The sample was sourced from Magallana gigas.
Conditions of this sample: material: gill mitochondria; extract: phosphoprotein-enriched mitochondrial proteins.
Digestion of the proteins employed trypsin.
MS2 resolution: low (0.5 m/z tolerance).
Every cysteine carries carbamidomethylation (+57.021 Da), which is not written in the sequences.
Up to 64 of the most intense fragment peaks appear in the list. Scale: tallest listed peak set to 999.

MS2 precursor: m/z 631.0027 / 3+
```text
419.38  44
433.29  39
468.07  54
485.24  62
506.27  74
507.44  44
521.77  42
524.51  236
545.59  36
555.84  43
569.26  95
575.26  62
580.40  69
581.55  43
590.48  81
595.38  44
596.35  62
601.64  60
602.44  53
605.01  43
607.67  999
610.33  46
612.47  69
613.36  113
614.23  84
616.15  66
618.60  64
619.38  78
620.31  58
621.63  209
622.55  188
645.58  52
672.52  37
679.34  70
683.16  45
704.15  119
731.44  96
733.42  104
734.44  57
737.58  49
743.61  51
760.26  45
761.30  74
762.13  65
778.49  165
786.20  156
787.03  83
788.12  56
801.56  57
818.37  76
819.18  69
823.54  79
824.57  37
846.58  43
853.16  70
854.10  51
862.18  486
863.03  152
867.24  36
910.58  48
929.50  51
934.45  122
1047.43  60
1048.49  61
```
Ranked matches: {"APSNDVQHLQEELIAVK": "99%"}
PTMs: none; Formula: C82H135N23O28; Calculated mass: 1889.9847 Da; Error: +0.8 ppm; Explained intensity: 33%; Cleavages seen: 8 of 16; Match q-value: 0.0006
Identified fragments:
- y16+++, 607.67
- y15++, 862.18
- y12++, 704.15
- b13++, 731.44
- y10++, 590.48
- b5, 485.24
- y7, 801.56
- y8, 929.50
- y6, 672.52